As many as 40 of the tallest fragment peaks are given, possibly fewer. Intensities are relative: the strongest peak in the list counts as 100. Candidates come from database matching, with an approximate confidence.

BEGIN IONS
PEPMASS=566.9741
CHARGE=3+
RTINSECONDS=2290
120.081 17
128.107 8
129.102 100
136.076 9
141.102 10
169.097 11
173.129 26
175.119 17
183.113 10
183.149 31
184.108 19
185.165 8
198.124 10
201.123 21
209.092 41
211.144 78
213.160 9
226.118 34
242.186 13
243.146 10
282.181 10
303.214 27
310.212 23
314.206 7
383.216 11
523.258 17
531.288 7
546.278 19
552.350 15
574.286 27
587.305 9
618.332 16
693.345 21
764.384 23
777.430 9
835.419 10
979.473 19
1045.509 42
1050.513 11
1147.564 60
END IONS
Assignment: NKPLVPAGSAAFYHAR (99%)
Mods: none
Chemical formula: C78H119N23O20
Error: +0.2 ppm
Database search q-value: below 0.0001
Protein match: DNA topoisomerase (ATP-hydrolyzing) (MXAN_2483, Q1D9H0)
Residues: 239-254
Residues the ladder does not order: N1-K2, P3-V5, G8-S9, H14-A15
Peak labels:
120.081 imm. F
136.076 imm. Y
175.119 y1
226.118 b2-17
243.146 b2
310.212 internal PLV
383.216 y3
546.278 y4
552.350 b5
574.286 y11^2
693.345 y5
764.384 y6
835.419 y7
979.473 y9
1050.513 y10
1147.564 y11

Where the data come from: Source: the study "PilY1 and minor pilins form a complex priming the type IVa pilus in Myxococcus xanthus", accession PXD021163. Sample species: Myxococcus xanthus DK 1622. Recorded for this sample: strain: DK1622 derivative. Peptides were produced with trypsin as the protease. MS used: Q Exactive.